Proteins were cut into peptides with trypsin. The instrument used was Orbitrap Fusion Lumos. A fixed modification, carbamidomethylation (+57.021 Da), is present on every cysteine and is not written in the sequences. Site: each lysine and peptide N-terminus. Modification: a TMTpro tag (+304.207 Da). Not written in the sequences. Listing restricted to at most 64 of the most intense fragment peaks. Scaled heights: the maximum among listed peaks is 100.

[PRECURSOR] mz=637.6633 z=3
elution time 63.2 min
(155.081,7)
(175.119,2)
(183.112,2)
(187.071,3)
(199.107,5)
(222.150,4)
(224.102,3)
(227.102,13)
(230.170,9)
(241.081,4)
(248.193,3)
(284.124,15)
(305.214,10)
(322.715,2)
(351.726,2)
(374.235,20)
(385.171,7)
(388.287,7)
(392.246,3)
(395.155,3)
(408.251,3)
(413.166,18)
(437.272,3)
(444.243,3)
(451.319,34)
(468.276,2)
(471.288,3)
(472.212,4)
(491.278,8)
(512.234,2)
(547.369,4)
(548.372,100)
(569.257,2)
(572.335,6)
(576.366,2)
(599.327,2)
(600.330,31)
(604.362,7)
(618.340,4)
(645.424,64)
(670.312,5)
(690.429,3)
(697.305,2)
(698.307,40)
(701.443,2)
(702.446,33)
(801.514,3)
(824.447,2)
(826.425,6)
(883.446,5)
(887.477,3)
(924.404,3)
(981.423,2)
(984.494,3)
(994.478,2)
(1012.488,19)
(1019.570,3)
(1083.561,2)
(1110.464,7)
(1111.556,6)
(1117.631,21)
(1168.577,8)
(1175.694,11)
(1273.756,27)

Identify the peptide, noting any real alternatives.
S(+79.97)PEPEGEVGPPK (confidence 99%)

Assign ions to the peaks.
y2 at 548.372 | y3 at 645.424 | b3 at 698.307 | y1 at 451.319 | y4 at 702.446 | b3-H3PO4 at 600.330 | b7-H3PO4 at 1012.488 | int. EPEG at 413.166 | int. PEG at 284.124 | int. PE at 227.102 | cleaved tag at 305.214 | b9-H3PO4 at 1168.577 | b7 at 1110.464 | int. GP at 155.081 | b5-H3PO4 at 826.425 | b8-H3PO4 at 1111.556 | a3 at 670.312 | b6-H3PO4 at 883.446 | int. PE-CO at 199.107 | b1 at 472.212 | int. EG at 187.071 | y5 at 801.514 | b5 at 924.404 | b2-H3PO4 at 471.288 | y4++ at 351.726 | int. PEGEVG at 569.257 | int. PEGEV at 512.234 | b6 at 981.423

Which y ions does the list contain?
y1, y2, y3, y4 and y5.

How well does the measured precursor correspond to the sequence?
The m/z calculates to 637.6634, so the error is -0.1 ppm.

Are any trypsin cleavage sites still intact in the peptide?
No missed sites.

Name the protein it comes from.
Interferon regulatory factor 2-binding protein 2 (Irf2bp2, E9Q1P8), residues 343 to 354.